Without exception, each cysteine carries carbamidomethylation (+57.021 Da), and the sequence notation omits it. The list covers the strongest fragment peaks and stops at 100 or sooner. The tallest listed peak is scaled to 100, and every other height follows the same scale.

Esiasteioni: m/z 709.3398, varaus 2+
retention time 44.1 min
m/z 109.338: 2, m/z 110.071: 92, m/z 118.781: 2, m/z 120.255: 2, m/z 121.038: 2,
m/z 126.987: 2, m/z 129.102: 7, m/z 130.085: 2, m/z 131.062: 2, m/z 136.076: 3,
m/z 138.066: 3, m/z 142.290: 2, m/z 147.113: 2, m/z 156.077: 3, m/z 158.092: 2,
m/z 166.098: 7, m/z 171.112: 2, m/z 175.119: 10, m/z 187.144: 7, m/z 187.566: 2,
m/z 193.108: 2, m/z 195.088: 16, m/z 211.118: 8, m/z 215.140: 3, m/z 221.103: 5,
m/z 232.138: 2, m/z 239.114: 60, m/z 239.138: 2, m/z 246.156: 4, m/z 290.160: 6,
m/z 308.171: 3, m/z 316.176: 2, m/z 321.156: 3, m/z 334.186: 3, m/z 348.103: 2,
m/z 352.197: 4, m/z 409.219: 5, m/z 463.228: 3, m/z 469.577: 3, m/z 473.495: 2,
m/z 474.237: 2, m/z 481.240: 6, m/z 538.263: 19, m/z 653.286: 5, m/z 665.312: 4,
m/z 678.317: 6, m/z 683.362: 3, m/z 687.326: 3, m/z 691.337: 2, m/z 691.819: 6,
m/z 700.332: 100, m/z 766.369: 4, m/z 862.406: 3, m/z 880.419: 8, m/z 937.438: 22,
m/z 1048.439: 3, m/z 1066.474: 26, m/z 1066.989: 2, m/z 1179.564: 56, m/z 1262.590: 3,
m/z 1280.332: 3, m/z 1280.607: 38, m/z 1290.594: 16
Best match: HTLEGNIDEAYR (99%)
Modifications: none
Formula: C60H92N18O22
Precursor mass error: +1.2 ppm
Intensity explained: 78%
Bond coverage: 10 of 11
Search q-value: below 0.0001
Protein match: AAA+ ATPase domain-containing protein (AXG93_4003s1340, A0A176WAJ0)
Neutral mass: 1416.665 Da
Residues whose order the peaks leave open: A10-Y11
Annotation:
110.07  imm. H
136.08  imm. Y
158.09  y1-NH3
175.12  y1
187.14  internal TL-CO
211.12  a2
215.14  internal TL
221.10  b2-H2O
239.11  b2
321.16  y2-NH3
334.19  b3-H2O
352.20  b3
409.22  y3
463.23  b4-H2O
481.24  b4
538.26  b5
653.29  y5
700.33  p-H2O^2+
766.37  y6
862.41  b8-H2O
880.42  b8
937.44  y8
1066.47  y9
1179.56  y10
1262.59  y11-H2O
1280.61  y11

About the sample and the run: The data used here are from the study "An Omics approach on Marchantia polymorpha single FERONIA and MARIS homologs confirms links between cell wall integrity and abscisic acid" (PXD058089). Source species: Marchantia polymorpha. Recorded for this sample: run type: fraction series; material: thallus with rhizoids; pooled conditions: Tak-1, Tak-2, Mpfer-1, Mpmri-1; extract: strong cation exchange fractionation; fraction: SCX fraction 8. Cleaved with trypsin. Acquisition: HCD on Q Exactive Plus.